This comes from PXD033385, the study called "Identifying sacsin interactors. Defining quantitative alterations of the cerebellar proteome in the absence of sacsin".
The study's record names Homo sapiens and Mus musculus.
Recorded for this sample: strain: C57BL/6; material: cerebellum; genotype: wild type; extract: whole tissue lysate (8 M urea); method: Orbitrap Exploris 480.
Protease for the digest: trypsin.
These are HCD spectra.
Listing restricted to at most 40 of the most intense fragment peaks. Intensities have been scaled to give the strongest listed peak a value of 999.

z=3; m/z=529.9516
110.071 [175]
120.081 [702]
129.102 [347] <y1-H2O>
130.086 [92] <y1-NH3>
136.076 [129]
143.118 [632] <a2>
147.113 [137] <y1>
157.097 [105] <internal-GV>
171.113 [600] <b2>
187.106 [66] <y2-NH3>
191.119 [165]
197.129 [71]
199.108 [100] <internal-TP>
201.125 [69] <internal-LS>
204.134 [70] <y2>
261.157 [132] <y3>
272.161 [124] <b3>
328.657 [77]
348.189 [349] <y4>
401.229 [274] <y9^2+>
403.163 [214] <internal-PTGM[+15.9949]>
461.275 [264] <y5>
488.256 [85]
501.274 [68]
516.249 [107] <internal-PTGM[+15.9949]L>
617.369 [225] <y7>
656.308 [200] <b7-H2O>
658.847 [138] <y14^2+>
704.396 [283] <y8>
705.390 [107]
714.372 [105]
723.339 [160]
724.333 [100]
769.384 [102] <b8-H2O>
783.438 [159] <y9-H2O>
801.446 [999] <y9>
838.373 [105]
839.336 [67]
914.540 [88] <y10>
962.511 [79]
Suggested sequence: GLTPTGM[+15.9949]LPSGVLSGGK
Certainty: secure
Modified residues: oxidation on M7
Bond coverage: 11 of 16
Measured neutral mass: 1586.833 Da